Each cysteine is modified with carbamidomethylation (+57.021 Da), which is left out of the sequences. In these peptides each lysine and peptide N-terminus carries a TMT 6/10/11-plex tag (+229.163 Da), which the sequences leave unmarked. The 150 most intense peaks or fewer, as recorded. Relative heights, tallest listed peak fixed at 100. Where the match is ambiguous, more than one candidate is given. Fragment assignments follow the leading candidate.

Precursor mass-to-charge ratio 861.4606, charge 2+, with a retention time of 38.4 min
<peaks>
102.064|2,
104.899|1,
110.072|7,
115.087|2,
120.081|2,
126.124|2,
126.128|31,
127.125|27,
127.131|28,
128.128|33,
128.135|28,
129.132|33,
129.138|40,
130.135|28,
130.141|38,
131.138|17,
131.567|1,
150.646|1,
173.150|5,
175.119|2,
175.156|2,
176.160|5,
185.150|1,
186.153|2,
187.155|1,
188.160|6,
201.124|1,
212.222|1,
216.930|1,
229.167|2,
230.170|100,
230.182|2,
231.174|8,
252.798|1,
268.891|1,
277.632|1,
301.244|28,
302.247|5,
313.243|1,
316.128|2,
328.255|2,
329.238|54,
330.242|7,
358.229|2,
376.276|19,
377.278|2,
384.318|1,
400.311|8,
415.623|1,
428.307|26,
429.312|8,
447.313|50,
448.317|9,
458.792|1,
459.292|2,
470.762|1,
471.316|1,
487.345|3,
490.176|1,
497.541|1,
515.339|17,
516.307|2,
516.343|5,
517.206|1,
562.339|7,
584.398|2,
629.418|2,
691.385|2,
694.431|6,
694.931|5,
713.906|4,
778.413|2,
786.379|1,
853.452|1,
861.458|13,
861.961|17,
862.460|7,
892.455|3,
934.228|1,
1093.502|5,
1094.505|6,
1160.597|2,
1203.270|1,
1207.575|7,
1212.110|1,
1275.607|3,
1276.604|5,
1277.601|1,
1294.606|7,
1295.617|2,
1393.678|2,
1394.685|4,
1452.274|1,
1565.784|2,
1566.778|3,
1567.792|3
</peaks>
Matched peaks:
376.276 y1
447.313 y2
562.339 y3
691.385 y4
778.413 y5
892.455 y6
1207.575 y8
1294.606 y9
1393.678 y10
329.238 b1
428.307 b2
515.339 b3
1275.607 b9
1093.502 y7-NH3
1276.604 y9-H2O
301.244 a1
400.311 a2
487.345 a3
861.458 p++
316.128 internal-PW[Dioxidation]
517.206 internal-SPW[Dioxidation]N
230.170 intact tag
126.124 reporter
126.128 reporter
127.125 reporter
127.131 reporter
128.128 reporter
128.135 reporter
129.132 reporter
129.138 reporter
130.135 reporter
130.141 reporter
131.138 reporter
231.174 intact tag 13C
302.247 a1 13C
330.242 b1 13C
377.278 y1 13C
429.312 b2 13C
448.317 y2 13C
516.343 b3 13C
861.961 p++ 13C
862.460 p++ 13C2
1094.505 y7-NH3 13C
1277.601 y9-H2O 13C
1295.617 y9 13C
Candidate: VVSPW[Dioxidation]NSEDAK - 90%
Calculated mass: 1720.9038 Da
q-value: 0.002
Organism: Mus musculus
Precursor neutral mass: 1720.907 Da

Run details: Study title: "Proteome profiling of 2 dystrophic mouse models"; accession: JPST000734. The sample analysed here came from Mus musculus. Sample details: strain: C57BL/6 background; material: tibialis anterior muscle; health: mixed: healthy and Duchenne muscular dystrophy models; multiplexed genotypes: wild type, mdx, mdx52 (3 mice each); fraction: IEF fraction 56. Proteins were subjected to digestion with trypsin. MS/MS on Q Exactive, fragmentation by HCD.